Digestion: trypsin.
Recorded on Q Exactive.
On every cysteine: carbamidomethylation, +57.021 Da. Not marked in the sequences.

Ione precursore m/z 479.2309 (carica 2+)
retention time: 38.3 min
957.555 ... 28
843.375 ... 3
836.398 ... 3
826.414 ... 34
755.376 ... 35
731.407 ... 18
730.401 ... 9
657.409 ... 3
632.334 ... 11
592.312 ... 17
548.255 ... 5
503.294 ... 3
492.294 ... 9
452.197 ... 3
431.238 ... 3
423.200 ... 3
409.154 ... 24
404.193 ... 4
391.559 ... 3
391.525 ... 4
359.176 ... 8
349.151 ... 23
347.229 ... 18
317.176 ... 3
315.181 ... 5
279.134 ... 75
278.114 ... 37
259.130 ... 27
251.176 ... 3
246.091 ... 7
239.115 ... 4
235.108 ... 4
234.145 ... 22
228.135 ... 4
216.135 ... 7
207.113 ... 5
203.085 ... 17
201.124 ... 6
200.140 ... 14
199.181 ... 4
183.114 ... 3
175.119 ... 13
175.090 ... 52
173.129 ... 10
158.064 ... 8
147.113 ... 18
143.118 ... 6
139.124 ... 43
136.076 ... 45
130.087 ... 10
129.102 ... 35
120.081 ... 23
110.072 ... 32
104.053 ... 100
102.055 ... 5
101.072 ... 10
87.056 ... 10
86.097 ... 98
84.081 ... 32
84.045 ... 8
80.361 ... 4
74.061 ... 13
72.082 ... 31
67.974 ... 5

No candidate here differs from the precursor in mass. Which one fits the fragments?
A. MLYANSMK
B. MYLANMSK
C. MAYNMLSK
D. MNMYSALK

It is C, MAYNMLSK. Ion types: b and y; matched: 2 for A, 3 for B, 7 for C and 3 for D.

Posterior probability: 0.99
Marked peaks: 104.05 [imm. M] | 86.10 [imm. L/I] | 175.09 [a(2)] | 136.08 [imm. Y] | 278.11 [int YN] | 755.38 [y(6)] | 129.10 [y(1)-H2O] | 826.41 [y(7)] | 84.08 [imm. K-NH3] | 409.15 [int YNM] | 349.15 [int AYN] | 234.15 [y(2)] | 347.23 [y(3)] | 147.11 [y(1)] | 203.09 [b(2)] | 592.31 [y(5)] | 173.13 [int LS-CO] | 87.06 [imm. N] | 130.09 [y(1)-NH3] | 359.18 [int NML] | 246.09 [int NM] | 216.14 [y(2)-H2O] | 201.12 [int LS] | 207.11 [int AY-CO] | 235.11 [int AY] | 183.11 [int LS-H2O]